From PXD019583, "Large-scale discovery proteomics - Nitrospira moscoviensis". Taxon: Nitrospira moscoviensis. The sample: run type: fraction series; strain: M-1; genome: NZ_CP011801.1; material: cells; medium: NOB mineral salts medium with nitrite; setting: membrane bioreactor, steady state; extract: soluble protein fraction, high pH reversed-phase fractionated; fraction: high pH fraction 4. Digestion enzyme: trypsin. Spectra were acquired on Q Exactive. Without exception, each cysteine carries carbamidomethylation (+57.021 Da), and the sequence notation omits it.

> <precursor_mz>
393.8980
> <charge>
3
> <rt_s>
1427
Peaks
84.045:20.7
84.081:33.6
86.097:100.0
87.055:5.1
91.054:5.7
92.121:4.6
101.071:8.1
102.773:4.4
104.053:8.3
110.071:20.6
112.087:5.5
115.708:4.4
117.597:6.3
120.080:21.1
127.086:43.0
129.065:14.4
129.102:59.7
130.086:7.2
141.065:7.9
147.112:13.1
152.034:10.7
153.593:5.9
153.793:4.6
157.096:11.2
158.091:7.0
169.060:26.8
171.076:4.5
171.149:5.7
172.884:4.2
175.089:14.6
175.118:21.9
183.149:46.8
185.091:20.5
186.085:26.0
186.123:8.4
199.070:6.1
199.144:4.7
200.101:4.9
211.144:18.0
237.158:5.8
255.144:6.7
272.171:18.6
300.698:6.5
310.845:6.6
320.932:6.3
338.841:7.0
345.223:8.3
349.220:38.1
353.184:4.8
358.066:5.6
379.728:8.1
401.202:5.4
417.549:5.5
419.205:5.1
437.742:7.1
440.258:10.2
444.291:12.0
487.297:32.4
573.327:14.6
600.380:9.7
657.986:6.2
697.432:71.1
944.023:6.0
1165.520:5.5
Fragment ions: 175.118 [y_1], 272.171 [y_2], 487.297 [y_4], 600.380 [y_5], 300.698 [y_5++], 697.432 [y_6], 349.220 [y_6++], 186.085 [b_2], 255.144 [y_2-NH3], 169.060 [b_2-NH3], 158.091 [a_2], 84.045 [imm. Q-NH3], 84.081 [imm. K-NH3], 86.097 [imm. L/I], 101.071 [imm. Q], 112.087 [imm. R-NH3]
Peptide: GQSPIPLSKPR
Confidence in the match: firm
Modifications: none
Elemental formula: C52H90N16O15
Mass error: -4.2 ppm
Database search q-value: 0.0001
Protein match: Uncharacterized protein (NITMOv2_0687, A0A0K2G840)
Position in protein: 140-150
Observed mass: 1178.672 Da
Order not fixed by the main ion series: G1-Q2, S3-I5, S8-K9